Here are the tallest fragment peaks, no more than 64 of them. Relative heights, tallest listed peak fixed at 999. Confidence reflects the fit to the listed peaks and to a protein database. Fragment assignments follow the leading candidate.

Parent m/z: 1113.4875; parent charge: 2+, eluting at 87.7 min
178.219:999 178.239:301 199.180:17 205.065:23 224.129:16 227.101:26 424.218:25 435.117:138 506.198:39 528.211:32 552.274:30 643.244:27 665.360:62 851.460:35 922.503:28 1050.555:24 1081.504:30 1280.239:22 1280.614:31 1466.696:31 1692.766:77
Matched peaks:
m/z 424.22: y3
m/z 552.27: y4
m/z 665.36: y5
m/z 851.46: y7
m/z 922.50: y8
m/z 1050.56: y9
m/z 1280.61: y11
m/z 1466.70: y12
m/z 1692.77: y14
m/z 205.07: b2
m/z 435.12: b4
m/z 528.21: PEWD internal
Best candidate: M[Oxidation]GDDVPEWDDQASVIQNYK
ID confidence: confident
Chemical formula: C95H140N24O36S | Mass error: +1.0 ppm | Share of listed intensity explained: 27% | Backbone bonds with an ion: 11 of 18 | Observed mass: 2224.960 Da | Termini: one end was not made by the enzyme | Order not shown by the fragments: M1-G2, P6-E7, S13-V14, N17-K19

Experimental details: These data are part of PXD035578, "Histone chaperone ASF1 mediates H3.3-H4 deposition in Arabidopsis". organism=Arabidopsis thaliana. Conditions of this sample: strain: Col-0; method: IP-MS, 140 min gradient, Orbitrap. The digesting enzyme was trypsin. Precursor fragmentation: HCD.